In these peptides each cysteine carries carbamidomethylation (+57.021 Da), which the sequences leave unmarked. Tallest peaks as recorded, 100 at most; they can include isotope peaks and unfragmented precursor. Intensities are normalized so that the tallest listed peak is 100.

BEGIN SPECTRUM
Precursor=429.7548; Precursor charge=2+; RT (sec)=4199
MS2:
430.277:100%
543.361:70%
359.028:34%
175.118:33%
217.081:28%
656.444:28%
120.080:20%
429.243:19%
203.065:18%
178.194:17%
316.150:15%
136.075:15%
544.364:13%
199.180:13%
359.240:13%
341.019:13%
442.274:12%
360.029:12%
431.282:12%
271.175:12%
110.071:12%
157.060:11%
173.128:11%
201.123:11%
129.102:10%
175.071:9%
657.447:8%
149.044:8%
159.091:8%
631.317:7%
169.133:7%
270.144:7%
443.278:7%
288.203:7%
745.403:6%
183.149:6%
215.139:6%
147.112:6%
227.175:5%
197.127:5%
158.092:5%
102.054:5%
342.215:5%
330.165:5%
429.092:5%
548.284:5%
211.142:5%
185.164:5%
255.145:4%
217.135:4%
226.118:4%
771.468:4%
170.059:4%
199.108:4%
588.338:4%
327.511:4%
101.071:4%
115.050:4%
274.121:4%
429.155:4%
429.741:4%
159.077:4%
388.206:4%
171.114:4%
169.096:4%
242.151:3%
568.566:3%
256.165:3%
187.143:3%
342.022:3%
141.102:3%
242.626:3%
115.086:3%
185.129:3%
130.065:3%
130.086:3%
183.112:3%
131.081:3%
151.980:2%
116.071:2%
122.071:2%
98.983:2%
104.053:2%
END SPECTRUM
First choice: SDLLAAIR (secure)
Molecular formula: C37H67N11O12
Share of listed intensity explained: 30%
Bonds covered: 6 of 7
From protein: Actin-binding protein WASF3 (WASF3, Q9UPY6)
Residues: 442-449
Residues the ladder does not order: L4-A5
Fragment assignments: y1-NH3 (158.092), a2 (175.071), y1 (175.118), b2 (203.065), LAA internal (256.165), y2-NH3 (271.175), y2 (288.203), b3 (316.150), y3-NH3 (342.215), y3 (359.240), y5 (543.361), y5 M+1 (544.364), y6 (656.444), y6 M+1 (657.447), y7 (771.468)

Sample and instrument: Sample organism: Homo sapiens. The digest was prepared with trypsin. Instrument | Orbitrap Fusion Lumos.